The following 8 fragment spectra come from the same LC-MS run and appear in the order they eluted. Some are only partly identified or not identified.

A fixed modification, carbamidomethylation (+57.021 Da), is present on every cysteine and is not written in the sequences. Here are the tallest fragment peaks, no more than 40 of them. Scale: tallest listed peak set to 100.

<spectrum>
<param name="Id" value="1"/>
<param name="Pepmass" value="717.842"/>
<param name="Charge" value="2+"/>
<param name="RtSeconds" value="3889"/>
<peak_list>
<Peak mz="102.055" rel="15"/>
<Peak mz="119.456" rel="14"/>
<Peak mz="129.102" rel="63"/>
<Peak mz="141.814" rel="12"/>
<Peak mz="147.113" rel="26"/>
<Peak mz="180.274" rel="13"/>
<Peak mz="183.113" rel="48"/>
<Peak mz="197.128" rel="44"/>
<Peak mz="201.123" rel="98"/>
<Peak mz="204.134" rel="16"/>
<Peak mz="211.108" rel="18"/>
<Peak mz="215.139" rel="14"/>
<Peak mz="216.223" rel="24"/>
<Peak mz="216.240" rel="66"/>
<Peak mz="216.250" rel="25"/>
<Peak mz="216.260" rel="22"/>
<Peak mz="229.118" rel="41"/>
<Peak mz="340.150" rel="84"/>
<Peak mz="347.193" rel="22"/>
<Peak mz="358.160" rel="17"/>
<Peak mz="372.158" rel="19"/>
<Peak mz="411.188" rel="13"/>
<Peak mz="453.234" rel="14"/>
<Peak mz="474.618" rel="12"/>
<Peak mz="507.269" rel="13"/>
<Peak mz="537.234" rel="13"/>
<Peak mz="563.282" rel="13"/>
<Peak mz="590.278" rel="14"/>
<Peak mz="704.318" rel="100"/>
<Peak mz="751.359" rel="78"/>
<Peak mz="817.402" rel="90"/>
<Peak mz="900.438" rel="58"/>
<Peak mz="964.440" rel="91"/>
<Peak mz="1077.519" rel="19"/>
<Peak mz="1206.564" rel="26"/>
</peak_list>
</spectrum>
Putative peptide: EVEIM[Oxidation]INNEAQ[Deamidated]K - 90%; alternatively EVEIM[Oxidation]INN[Deamidated]EAQK - 10%
Formula: C59H99N15O24S
Theoretical neutral mass: 1433.6708 Da
Measured neutral mass: 1433.669 Da
Assigned peaks, taking the likeliest candidate: 704.318 y6 | 201.123 a2 | 964.440 y8 | 817.402 y7 | 340.150 b3-H2O | 129.102 y1-H2O | 900.438 y8-CH4SO | 229.118 b2 | 147.113 y1 | 1206.564 y10 | 347.193 y3 | 1077.519 y9 | 211.108 b2-H2O | 358.160 b3 | 102.055 a1 | 453.234 b4-H2O | 590.278 y5

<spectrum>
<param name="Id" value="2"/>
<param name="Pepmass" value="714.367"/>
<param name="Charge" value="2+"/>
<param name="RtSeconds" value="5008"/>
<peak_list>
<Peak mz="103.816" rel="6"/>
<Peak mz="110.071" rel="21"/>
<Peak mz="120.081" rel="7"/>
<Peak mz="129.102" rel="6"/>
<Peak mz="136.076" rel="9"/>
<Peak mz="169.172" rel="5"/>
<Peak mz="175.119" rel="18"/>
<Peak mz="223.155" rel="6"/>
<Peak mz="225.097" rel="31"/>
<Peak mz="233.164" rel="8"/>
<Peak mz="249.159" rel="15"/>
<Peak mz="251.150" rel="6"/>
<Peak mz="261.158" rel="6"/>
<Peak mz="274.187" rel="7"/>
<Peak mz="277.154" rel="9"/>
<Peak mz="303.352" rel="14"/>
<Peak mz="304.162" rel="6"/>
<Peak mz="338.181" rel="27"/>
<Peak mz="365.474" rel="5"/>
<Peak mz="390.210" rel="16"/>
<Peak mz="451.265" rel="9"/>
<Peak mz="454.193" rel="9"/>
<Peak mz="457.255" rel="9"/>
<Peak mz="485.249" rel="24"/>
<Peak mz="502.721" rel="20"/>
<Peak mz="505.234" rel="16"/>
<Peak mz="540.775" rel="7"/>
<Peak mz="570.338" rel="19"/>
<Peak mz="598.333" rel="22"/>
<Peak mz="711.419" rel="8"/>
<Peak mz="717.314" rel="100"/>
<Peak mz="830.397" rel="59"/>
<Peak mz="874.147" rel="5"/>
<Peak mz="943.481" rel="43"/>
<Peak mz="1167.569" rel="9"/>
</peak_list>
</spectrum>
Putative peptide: not identified
Measured neutral mass: 1426.719 Da

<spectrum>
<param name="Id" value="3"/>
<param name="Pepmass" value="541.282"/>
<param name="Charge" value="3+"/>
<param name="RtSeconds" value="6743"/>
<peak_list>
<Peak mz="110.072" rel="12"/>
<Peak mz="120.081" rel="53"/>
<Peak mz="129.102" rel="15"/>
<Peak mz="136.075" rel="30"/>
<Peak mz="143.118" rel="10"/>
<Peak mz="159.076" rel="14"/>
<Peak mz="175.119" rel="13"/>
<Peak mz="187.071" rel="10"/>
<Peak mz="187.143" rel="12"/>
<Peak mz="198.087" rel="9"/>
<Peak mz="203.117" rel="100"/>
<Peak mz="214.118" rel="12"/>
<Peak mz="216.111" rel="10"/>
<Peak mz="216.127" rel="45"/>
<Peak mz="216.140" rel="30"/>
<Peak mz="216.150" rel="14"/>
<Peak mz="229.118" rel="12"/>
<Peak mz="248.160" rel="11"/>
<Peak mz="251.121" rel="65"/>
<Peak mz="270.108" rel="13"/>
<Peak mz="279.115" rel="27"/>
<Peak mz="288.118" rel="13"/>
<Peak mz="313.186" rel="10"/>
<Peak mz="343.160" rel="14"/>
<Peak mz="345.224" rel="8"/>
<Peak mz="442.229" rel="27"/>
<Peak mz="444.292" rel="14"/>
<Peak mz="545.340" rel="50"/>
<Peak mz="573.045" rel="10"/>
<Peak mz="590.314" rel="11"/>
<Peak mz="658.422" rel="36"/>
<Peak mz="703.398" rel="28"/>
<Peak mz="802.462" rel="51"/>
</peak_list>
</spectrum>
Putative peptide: DATLASGAEM[Oxidation]ITVAVR picked at isotope +1 - 90%
Formula: C67H117N19O25S
Theoretical neutral mass: 1619.8189 Da
Measured neutral mass: 1620.824 Da (M+1 peak)
Assigned peaks: 545.340 y5 | 658.422 y6 | 159.076 a2 | 444.292 y4 | 175.119 y1 | 270.108 b3-H2O | 288.118 b3 | 187.071 b2 | 345.224 y3

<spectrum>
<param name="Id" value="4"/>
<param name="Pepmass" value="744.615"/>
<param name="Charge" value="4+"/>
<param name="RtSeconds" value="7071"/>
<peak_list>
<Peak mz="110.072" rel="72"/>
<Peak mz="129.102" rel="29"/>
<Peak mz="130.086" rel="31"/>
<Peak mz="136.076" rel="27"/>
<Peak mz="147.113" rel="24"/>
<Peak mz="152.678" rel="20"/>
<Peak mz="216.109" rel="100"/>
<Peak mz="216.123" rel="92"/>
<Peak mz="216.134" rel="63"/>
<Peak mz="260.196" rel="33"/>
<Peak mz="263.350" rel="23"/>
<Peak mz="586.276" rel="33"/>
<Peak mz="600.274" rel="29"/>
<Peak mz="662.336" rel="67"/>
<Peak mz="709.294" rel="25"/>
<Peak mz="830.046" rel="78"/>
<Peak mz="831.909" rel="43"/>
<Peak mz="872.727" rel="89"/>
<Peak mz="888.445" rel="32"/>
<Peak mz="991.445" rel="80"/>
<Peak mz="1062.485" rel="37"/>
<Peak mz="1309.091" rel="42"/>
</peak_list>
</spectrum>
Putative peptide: VREFTQDDAHIFCRPDQIEEEVIK picked at isotope +1 - 90%
Formula: C129H200N36O43S
Theoretical neutral mass: 2973.4291 Da
Measured neutral mass: 2974.431 Da (M+1 peak)
Assigned peaks: 872.727 b21+++ | 991.445 b8 | 110.072 immonium H | 831.909 y13++ | 1062.485 b9 | 260.196 y2 | 888.445 y14++ | 130.086 y1-NH3 | 600.274 b10++ | 129.102 y1-H2O | 147.113 y1

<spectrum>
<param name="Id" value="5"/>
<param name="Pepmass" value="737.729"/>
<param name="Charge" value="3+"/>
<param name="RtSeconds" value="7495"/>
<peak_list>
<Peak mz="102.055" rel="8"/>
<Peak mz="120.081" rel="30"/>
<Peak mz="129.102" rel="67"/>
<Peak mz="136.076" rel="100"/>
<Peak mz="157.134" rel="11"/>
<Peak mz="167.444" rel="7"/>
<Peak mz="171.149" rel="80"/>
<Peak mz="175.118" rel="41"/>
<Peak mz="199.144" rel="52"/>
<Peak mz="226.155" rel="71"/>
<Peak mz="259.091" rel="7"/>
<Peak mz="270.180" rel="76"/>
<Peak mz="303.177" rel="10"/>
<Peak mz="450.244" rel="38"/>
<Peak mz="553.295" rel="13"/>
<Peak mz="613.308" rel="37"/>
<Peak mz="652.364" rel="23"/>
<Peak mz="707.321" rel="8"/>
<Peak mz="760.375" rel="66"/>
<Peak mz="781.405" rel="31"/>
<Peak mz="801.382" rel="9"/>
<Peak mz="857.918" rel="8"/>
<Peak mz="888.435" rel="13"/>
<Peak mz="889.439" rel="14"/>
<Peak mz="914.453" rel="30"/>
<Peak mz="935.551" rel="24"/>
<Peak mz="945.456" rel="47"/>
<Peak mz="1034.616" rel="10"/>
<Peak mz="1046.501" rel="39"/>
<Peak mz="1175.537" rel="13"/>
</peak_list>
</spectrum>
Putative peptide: VVALPKPTEVETGQFYFQR picked at isotope +2 - 99%
Formula: C103H157N25O29
Theoretical neutral mass: 2208.1579 Da
Measured neutral mass: 2210.165 Da (M+2 peak)
Assigned peaks: 136.076 immonium Y | 171.149 a2 | 270.180 b3 | 226.155 internal PK | 760.375 y5 | 199.144 b2 | 945.456 y7 | 175.118 y1 | 1046.501 y8 | 450.244 y3 | 613.308 y4 | 120.081 immonium F | 935.551 b9 | 652.364 b13-H2O++ | 889.439 y6 M+1 | 888.435 y6 | 553.295 internal PKPTE | 1175.537 y9 | 303.177 y2 | 1034.616 b10 | 801.382 y13++ | 102.055 immonium E

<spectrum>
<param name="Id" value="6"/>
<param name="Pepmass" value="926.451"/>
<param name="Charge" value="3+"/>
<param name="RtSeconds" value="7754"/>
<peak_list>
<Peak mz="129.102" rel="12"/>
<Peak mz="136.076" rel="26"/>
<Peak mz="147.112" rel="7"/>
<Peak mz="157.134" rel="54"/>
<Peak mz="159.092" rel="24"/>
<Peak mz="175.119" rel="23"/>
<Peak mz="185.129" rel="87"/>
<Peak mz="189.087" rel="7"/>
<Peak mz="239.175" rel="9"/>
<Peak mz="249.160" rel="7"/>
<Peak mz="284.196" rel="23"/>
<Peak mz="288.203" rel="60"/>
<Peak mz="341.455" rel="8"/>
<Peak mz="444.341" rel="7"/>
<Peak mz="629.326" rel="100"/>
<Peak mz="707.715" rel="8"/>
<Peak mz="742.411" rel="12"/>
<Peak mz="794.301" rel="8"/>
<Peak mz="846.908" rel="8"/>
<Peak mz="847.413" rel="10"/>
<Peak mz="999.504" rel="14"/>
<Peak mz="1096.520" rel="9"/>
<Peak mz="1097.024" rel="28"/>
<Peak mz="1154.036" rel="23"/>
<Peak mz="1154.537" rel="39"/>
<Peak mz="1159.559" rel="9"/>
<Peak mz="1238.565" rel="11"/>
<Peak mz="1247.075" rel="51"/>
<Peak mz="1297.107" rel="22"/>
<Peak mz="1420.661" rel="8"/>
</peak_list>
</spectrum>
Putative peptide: ALVWDDEAALGSKYEEQEIPEDLR picked at isotope +1 - 90%
Formula: C122H186N30O44
Theoretical neutral mass: 2775.3239 Da
Measured neutral mass: 2776.331 Da (M+1 peak)
Assigned peaks: 629.326 y5 | 185.129 b2 | 288.203 y2 | 157.134 a2 | 1247.075 y21++ | 1154.537 y20++ M+1 | 1097.024 y19++ M+1 | 136.076 immonium Y | 159.092 immonium W | 284.196 b3 | 175.119 y1 | 1154.036 y20++ | 999.504 y8 | 742.411 y6 | 1238.565 y21-NH3++ | 847.413 y14++ M+1 | 1096.520 y19++ | 846.908 y14++ | 1420.661 y11

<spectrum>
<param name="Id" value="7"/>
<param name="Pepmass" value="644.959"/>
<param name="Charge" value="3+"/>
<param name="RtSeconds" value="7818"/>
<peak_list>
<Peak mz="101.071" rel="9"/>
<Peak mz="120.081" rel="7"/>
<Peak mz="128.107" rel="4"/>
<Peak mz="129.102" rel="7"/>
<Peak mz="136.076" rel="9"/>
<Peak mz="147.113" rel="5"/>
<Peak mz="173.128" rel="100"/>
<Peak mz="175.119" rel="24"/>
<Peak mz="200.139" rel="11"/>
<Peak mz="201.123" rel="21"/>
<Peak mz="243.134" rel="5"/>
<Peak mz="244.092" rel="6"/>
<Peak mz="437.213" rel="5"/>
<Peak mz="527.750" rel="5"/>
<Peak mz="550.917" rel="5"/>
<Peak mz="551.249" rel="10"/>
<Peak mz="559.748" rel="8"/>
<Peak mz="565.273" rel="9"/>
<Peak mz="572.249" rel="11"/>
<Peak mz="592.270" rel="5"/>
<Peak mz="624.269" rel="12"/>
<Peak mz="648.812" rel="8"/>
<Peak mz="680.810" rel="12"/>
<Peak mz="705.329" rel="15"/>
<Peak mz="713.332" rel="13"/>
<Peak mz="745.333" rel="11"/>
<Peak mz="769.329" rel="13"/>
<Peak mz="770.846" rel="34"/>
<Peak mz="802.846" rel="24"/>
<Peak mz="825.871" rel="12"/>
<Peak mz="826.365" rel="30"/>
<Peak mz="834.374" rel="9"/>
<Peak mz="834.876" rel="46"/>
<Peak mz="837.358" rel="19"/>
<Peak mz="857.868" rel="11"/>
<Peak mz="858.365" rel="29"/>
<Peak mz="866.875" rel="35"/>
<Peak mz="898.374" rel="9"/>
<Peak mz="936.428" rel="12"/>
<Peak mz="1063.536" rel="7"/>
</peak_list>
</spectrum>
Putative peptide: SLQDELEVVEGM[Oxidation]QFDR + a sodium ion in place of a proton (+21.982 Da) (site open) - 90%
Measured neutral mass: 1931.855 Da
Assigned peaks: 173.128 a2 | 834.876 y14-CH4SO++ | 866.875 y14++ | 770.846 y13-CH4SO++ | 858.365 y14-NH3++ | 802.846 y13++ | 175.119 y1 | 201.123 b2 | 837.358 b7 | 705.329 y6-CH4SO | 769.329 y6 | 713.332 y12-CH4SO++ | 680.810 y11++ | 624.269 y10++ | 936.428 b8 | 857.868 y14-H2O++ | 745.333 y12++ | 898.374 y7 | 834.374 y7-CH4SO | 101.071 immonium Q | 565.273 y4 | 648.812 y11-CH4SO++ | 120.081 immonium F | 244.092 internal QD | 437.213 y3 | 592.270 y10-CH4SO++ | 243.134 internal EL

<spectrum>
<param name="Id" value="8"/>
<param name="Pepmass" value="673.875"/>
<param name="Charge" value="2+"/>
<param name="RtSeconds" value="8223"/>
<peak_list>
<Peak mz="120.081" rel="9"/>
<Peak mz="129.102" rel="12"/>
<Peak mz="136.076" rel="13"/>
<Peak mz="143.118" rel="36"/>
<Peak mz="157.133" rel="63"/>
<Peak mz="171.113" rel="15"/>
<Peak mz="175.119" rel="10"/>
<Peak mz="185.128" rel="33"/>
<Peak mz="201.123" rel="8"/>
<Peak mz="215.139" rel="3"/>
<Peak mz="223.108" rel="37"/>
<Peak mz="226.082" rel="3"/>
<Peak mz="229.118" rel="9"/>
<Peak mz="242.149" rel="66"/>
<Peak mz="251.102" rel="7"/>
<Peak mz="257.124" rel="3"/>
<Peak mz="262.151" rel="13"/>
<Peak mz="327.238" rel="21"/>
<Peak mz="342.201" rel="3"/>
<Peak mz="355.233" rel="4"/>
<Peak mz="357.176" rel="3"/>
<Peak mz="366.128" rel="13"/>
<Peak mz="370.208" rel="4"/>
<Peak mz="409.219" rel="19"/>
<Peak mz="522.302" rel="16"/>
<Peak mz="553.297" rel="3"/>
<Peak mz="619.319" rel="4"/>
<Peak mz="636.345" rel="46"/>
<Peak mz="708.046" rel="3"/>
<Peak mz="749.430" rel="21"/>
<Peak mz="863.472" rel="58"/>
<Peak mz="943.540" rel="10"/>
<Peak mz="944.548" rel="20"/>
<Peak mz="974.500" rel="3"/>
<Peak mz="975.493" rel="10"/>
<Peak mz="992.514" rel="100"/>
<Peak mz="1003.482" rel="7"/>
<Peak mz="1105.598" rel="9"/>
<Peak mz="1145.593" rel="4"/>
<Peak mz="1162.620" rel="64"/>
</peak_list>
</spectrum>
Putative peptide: ALGIQ[Deamidated]NLNLFSR - 98%
Formula: C60H99N17O18
Theoretical neutral mass: 1345.7354 Da
Measured neutral mass: 1345.735 Da
Assigned peaks: 992.514 y8 | 242.149 b3 | 1162.620 y10 | 157.133 a2 | 863.472 y7 | 636.345 y5 | 143.118 internal LG-CO | 185.128 b2 | 327.238 a4 | 749.430 y6 | 409.219 y3 | 522.302 y4 | 171.113 internal LG | 262.151 y2 | 175.119 y1 | 975.493 y8-NH3 | 120.081 immonium F | 1105.598 y9 | 355.233 b4 | 1145.593 y10-NH3 | 619.319 y5-NH3 | 974.500 y8-H2O | 357.176 internal IQ[Deamidated]N | 553.297 y9++

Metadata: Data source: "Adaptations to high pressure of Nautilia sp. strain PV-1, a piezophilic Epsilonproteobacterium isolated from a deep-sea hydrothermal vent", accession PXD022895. Sample source (organism): Nautilia sp. PV-1. Cells lysed in Laemmli buffer with sonication and urea, SDS-PAGE gel bands trypsin-digested, peptides desalted on a precolumn and separated on a 75 µm nano column; label-free spectral counting on Q Exactive HF with nanoelectrospray. Sample details: strain: PV-1; material: cells; genome: NZ_CP026530. Digest: trypsin. Acquisition instrument: Q Exactive HF.